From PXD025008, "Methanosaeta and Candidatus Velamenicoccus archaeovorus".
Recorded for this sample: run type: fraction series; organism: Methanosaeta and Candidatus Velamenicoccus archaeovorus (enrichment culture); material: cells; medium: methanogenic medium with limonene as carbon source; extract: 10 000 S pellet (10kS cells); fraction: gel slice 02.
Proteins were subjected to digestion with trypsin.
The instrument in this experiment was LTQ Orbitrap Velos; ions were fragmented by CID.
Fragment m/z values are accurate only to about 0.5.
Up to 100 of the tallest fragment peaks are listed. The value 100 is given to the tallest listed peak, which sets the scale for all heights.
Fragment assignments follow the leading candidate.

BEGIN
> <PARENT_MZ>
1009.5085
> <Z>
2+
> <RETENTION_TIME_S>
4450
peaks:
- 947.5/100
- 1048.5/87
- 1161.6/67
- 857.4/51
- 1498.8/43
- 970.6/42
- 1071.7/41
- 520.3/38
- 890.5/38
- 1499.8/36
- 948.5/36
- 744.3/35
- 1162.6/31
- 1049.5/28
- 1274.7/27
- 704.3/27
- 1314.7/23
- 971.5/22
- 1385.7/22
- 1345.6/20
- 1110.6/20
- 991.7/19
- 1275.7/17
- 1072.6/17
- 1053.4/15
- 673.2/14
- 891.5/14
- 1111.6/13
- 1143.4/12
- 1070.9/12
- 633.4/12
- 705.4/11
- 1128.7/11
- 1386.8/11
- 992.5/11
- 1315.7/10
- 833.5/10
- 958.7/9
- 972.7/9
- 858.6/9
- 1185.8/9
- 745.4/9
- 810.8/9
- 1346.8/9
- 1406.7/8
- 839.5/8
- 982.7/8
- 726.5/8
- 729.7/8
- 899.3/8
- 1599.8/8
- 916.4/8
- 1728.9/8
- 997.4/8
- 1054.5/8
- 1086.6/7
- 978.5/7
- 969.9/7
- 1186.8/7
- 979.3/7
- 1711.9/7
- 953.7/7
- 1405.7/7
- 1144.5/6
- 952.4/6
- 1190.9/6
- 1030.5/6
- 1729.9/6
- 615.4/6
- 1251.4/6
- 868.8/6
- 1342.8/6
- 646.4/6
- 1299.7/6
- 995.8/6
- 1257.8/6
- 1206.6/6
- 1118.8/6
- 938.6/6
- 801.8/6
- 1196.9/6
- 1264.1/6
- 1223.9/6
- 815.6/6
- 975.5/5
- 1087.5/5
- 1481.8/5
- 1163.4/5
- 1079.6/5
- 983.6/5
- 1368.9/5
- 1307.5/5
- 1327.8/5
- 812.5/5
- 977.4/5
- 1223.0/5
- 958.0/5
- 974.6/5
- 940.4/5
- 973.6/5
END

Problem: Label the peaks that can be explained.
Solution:
520.3 y4+
633.4 y5+ +I
704.3 y6+ +A
833.5 y7+ +E
890.5 y8+ +G
947.5 y9+ +G
1048.5 y10+ +T
1161.6 y11+ +L
1274.7 y12+ +I
1345.6 y13+ +A
744.3 b7+
857.4 b8+ +I
970.6 b9+ +L
1071.7 b10+ +T
1128.7 b11+ +G
1314.7 b13+ +GE
1385.7 b14+ +A
1498.8 b15+ +I
1599.8 b16+ +T
1728.9 b17+ +E
615.4 y5-H2O+
1030.5 y10-H2O+
1327.8 y13-H2O+
726.5 b7-H2O+
839.5 b8-H2O+
1110.6 b11-H2O+
705.4 y6+ 13C
745.4 b7+ 13C
858.6 b8+ 13C
891.5 y8+ 13C
948.5 y9+ 13C
971.5 b9+ 13C
1049.5 y10+ 13C
1072.6 b10+ 13C
1111.6 b11-H2O+ 13C
1162.6 y11+ 13C
1275.7 y12+ 13C
1315.7 b13+ 13C
1346.8 y13+ 13C
1386.8 b14+ 13C
1499.8 b15+ 13C
1729.9 b17+ 13C

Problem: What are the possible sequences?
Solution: AMIEDIAILTGGEAITEDR 99%